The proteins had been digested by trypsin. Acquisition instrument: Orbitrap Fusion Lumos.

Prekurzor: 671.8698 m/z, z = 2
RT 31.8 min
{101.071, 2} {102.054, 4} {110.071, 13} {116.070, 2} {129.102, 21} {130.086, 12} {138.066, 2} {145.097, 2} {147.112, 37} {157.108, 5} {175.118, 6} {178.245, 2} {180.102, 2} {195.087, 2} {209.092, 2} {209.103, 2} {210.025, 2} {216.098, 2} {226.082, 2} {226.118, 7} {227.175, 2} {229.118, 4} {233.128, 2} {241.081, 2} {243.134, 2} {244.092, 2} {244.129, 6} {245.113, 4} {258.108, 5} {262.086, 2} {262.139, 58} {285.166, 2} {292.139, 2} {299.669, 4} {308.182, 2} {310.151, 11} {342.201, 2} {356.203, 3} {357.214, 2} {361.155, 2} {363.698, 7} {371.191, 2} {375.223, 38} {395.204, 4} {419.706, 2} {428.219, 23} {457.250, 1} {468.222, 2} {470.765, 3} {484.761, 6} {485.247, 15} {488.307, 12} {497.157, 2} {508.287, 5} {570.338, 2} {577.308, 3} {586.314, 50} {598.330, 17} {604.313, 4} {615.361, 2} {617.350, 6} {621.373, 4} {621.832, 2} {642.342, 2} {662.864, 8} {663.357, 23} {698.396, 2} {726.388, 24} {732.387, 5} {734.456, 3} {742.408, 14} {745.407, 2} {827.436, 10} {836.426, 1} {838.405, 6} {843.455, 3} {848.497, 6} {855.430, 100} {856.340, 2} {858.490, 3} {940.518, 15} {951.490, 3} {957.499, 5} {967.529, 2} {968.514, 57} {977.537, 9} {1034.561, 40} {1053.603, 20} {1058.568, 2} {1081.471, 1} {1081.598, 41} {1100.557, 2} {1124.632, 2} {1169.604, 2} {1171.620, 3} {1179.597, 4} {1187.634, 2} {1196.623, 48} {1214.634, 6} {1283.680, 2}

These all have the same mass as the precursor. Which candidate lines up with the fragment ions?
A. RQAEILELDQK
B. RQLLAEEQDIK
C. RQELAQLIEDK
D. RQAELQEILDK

Answer: D

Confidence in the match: 99%
Peaks accounted for: immonium Q 101.07 | immonium E 102.05 | y(1)-H2O 129.10 | y(1)-NH3 130.09 | y(1) 147.11 | int IL 227.18 | int LD 229.12 | int EL 243.13 | y(2)-H2O 244.13 | y(2)-NH3 245.11 | int QE 258.11 | y(2) 262.14 | b(2) 285.17 | b(5)²⁺ 299.67 | int ILD 342.20 | b(3) 356.20 | y(3)-H2O 357.21 | b(6)²⁺ 363.70 | int ELQ 371.19 | y(3) 375.22 | b(7)-NH3²⁺ 419.71 | b(7)²⁺ 428.22 | a(4) 457.25 | b(4)-NH3 468.22 | b(8)²⁺ 484.76 | b(4) 485.25 | y(4) 488.31 | a(5) 570.34 | b(5) 598.33 | y(5) 617.35 | parent-H2O²⁺ 662.86 | parent-NH3²⁺ 663.36 | a(6) 698.40 | b(6) 726.39 | y(6) 745.41 | a(7) 827.44 | b(7)-NH3 838.41 | b(7) 855.43 | y(7) 858.49 | a(8) 940.52 | b(8)-NH3 951.49 | b(8) 968.51 | a(9) 1053.60 | y(9) 1058.57 | b(9) 1081.60 | y(10)-NH3 1169.60 | b(10)-NH3 1179.60 | b(10) 1196.62
Probable co-eluting peptide: TAHGENLLLGYR/2 at m/z 672.35, with y(1) 175.12 | b(3) 310.15 | y(3) 395.20 | y(4) 508.29 | y(5) 621.37 | y(6) 734.46 | b(8) 836.43 | y(7) 848.50 | y(8) 977.54 | y(9) 1034.56 | y(10) 1171.62